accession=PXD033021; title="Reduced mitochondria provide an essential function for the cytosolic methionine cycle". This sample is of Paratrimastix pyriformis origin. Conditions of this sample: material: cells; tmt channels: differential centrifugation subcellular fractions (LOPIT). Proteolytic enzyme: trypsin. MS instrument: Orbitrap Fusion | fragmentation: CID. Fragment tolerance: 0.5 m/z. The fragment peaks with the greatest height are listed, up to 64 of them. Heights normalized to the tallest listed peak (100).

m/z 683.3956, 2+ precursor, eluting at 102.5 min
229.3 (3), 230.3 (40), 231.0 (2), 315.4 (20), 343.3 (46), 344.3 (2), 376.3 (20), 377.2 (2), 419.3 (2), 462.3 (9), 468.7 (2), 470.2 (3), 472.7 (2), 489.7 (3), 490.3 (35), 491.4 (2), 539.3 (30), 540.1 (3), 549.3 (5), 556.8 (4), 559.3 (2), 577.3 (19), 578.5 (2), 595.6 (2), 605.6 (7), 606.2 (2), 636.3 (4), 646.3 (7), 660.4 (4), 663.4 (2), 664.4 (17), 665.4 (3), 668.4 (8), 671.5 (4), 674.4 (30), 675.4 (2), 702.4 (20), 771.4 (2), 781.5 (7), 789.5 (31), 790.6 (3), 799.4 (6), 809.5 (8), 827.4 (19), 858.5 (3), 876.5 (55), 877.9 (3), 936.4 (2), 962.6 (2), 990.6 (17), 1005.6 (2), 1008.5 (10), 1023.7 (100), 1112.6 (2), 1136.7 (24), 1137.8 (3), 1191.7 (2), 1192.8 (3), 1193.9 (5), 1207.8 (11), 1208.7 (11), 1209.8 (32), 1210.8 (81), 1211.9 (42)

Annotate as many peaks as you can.
315.4 a1 | 343.3 b1 | 376.3 y1 | 377.2 y1 13C | 462.3 a2 | 490.3 b2 | 491.4 b2 13C | 539.3 y2 | 549.3 a3 | 577.3 b3 | 578.5 b3 13C | 636.3 a4 | 646.3 b4-H2O | 664.4 b4 | 665.4 b4 13C | 674.4 precursor-H2O^2 | 702.4 y3 | 771.4 y4-H2O | 789.5 y4 | 790.6 y4 13C | 799.4 a5 | 809.5 b5-H2O | 827.4 b5 | 858.5 y5-H2O | 876.5 y5 | 990.6 b6 | 1005.6 y6-H2O | 1023.7 y6

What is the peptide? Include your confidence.
[TMT6plex]-LFSSYYK[TMT6plex] (confidence 0.99)

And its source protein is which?
arginine--tRNA ligase (PAPYR_3916, A0ABQ8UKX4), residues 678 to 684.

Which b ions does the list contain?
b1, b2, b3, b4, b5 and b6.

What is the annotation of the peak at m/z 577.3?
m/z 577.3 is labelled b3, which refers to the first 3 residues (LFS), charge 1+.

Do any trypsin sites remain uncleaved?
Missed cleavages: none.